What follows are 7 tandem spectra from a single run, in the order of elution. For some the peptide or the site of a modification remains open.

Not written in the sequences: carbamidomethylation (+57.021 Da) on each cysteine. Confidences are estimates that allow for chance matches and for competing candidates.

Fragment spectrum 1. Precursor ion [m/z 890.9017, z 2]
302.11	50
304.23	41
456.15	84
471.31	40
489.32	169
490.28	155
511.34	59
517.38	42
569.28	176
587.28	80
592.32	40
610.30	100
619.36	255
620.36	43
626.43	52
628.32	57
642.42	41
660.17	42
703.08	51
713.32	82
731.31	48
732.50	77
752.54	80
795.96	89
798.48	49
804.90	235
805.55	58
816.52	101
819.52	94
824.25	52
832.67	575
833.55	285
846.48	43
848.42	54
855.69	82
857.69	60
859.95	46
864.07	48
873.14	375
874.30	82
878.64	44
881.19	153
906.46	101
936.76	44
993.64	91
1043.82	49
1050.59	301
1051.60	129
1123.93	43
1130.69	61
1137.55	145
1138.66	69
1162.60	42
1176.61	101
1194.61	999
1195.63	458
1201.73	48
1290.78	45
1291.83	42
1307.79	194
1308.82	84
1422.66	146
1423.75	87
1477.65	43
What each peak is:
1194.61: y11
1195.63: y11 isotope
1050.59: y9
619.36: y4
804.90: y15++
1307.79: y12
569.28: b6-H2O
490.28: y3
1422.66: y13
1137.55: y10
1051.60: y9 isotope
1176.61: y11-H2O
906.46: y7
819.52: y6
993.64: y8
795.96: y15-H2O++
1423.75: y13 isotope
456.15: b5-H2O
1308.82: y12 isotope
855.69: y16++
713.32: b8-H2O
587.28: b6
732.50: y5
1138.66: y10 isotope
626.43: b7-H2O
731.31: b8
846.48: y16-H2O++
1477.65: b15
620.36: y4 isotope
1162.60: b13
304.23: y2
Peptide call: ATN[Deamidated]ADIGSGSSSIEWER
Estimated confidence: very likely, 95%
Close rivals: nothing close
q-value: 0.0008

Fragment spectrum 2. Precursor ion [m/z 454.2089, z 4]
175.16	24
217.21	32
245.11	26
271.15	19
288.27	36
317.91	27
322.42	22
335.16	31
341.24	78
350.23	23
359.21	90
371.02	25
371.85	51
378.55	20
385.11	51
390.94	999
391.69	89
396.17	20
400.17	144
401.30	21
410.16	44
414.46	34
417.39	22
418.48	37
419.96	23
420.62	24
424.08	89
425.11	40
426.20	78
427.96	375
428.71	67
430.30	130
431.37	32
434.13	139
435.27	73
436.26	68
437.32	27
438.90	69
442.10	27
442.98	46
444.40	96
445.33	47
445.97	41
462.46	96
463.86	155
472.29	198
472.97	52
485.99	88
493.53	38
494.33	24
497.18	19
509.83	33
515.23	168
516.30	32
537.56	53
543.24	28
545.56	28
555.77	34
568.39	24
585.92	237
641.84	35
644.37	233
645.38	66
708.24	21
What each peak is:
585.92: y10++
644.37: b6
515.23: b5
463.86: y8++
400.17: b4
430.30: y4
359.21: y3
341.24: y3-H2O
645.38: b6 isotope
288.27: y2
516.30: b5 isotope
431.37: y4 isotope
175.16: y1
401.30: b4 isotope
271.15: b3
497.18: b5-H2O
Peptide call: RGGEDEPFPVFDAALR, carrying a calcium ion in place of two protons (+37.947 Da) at an undetermined site
Estimated confidence: very likely, 90%
Close rivals: nothing close

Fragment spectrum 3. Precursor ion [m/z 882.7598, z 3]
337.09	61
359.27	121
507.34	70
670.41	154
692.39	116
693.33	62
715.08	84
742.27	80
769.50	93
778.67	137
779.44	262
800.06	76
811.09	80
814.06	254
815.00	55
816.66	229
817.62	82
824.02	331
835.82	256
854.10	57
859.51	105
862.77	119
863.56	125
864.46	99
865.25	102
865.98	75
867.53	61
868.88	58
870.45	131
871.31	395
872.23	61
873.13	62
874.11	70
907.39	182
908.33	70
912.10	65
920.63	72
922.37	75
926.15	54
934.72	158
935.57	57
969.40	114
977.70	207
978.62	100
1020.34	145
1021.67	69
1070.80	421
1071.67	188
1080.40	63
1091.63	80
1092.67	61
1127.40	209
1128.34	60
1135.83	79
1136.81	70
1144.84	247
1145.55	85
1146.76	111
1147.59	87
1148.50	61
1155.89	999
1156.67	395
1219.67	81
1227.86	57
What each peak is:
1155.89: y20++
1070.80: y18++
779.44: y7
835.82: y22+++
814.06: b15++
1144.84: b21++
816.66: y21+++
1127.40: y19++
977.70: y17++
907.39: y8
934.72: b17++
778.67: b14++
870.45: b16++
359.27: y3
692.39: y6
1146.76: y20-H2O++
859.51: y23+++
769.50: b14-H2O++
1219.67: y11
1091.63: y10
922.37: b9
920.63: y16++
507.34: b6
908.33: y8 isotope
337.09: b4
1092.67: y10 isotope
Peptide call: AAGHGLWNDLELQQALQSGFEPSR plus a sodium ion in place of a proton (+21.982 Da), site not determined
Estimated confidence: very likely, 90%
Close rivals: nothing close

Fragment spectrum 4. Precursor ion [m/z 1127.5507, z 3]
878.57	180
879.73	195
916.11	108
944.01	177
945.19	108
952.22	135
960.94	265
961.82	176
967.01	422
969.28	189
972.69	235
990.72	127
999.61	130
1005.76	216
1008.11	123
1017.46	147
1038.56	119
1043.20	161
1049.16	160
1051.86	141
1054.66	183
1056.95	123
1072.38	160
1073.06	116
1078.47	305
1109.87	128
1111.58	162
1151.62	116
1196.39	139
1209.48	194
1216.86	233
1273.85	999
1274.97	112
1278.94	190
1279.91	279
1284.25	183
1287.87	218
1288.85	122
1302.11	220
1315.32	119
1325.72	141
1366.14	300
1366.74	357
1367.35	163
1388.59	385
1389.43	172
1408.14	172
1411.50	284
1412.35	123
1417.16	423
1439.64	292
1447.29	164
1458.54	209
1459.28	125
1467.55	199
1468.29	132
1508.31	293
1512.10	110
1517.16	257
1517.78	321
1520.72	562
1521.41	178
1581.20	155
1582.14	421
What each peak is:
1273.85: b22++
1520.72: y26++
1417.16: b25++
1582.14: b28++
1388.59: y24++
1366.74: y12
944.01: b17++
1051.86: y18++ or b10
1008.11: b18++
1151.62: b20++
Peptide call: ALGVYTPDHPQ[Deamidated]VPYHPLQTWMLGETTVEAE
Estimated confidence: toss-up, 60%
Close rivals: ALGVYTPDHPQVPYHPLQ[Deamidated]TWMLGETTVEAE (long shot, 10%); something else (long shot, 30%)
The doubt is over which residue is modified.

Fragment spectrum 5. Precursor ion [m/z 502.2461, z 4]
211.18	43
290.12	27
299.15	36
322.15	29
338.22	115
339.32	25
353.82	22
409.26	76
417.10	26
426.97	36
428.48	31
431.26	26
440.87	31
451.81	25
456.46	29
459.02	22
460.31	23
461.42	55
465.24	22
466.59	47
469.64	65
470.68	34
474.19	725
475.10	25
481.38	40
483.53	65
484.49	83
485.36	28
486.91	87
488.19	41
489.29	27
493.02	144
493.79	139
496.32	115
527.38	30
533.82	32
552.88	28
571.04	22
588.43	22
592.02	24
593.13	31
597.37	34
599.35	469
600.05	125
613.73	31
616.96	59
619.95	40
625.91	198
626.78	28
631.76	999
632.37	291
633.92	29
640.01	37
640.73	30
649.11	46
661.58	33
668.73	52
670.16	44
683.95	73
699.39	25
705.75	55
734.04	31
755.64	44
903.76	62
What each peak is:
496.32: y4
338.22: y2
409.26: y3
211.18: b2
597.37: y5
Peptide call: LPSAEAAALFLSEATSAYR plus a potassium ion in place of a proton (+37.956 Da), site not determined
Estimated confidence: toss-up, 40%
Close rivals: something else (toss-up, 60%)

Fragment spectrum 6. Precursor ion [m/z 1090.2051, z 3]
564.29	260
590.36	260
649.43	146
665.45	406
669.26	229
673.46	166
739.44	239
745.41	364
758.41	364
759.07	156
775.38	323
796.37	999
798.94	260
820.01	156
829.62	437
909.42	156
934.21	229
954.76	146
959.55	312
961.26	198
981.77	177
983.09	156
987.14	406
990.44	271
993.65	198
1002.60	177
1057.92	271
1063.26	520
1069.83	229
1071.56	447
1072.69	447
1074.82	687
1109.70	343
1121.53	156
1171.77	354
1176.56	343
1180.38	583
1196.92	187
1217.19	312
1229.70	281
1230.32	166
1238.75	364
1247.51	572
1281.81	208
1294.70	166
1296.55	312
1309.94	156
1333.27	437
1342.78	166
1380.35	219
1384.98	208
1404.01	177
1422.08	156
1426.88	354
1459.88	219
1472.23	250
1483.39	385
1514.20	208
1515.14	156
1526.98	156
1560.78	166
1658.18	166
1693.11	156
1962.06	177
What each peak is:
796.37: y7
1180.38: b23++ or y11
1247.51: y24++
665.45: y6
1109.70: y10
775.38: b7
1296.55: b12
564.29: y5
590.36: b5
1459.88: b13
909.42: y8
Peptide call: EVMETANPPLLTYATQSIGAAEALMTCVSAK via the M+1 peak
Estimated confidence: very likely, 85%
Close rivals: something else (long shot, 15%)
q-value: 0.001

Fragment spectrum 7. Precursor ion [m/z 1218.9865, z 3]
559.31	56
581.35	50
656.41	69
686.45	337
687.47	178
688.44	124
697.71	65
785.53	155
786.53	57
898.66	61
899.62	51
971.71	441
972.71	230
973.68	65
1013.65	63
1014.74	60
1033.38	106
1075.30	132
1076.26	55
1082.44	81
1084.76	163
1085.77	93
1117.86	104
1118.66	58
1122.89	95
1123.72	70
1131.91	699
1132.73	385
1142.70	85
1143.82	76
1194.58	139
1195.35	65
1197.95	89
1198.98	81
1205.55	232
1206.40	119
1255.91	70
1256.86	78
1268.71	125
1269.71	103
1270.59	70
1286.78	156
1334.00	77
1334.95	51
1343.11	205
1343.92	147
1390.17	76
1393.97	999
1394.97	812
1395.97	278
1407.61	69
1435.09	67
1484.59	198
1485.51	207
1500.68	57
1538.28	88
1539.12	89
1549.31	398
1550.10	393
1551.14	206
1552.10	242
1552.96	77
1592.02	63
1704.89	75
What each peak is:
1393.97: y13
1394.97: y13 isotope
1131.91: b21++
971.71: y9
972.71: y9 isotope
1343.11: b25++
1084.76: y10
1194.58: y23++
1075.30: b20++
1268.71: b11
1122.89: b21-H2O++
1085.77: y10 isotope
1197.95: y11
1198.98: y11 isotope
1407.61: y26++
697.71: y13++
Peptide call: ADGSEVPWFQEPPPQLFSGGIPVILPFAPSIIVK with a sodium ion in place of a proton (+21.982 Da); the site is not settled
Estimated confidence: toss-up, 40%
Close rivals: something else (toss-up, 60%)

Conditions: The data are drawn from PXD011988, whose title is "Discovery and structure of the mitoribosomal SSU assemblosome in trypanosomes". Sampled organism(s): Trypanosoma brucei brucei TREU927. The sample: strain: TREU927; material: affinity-purified mitoribosomal small subunit assembly intermediate. The digestion used trypsin. Instrument of acquisition: LTQ Orbitrap Elite. Low-resolution MS/MS; allow 0.5 m/z on fragment masses.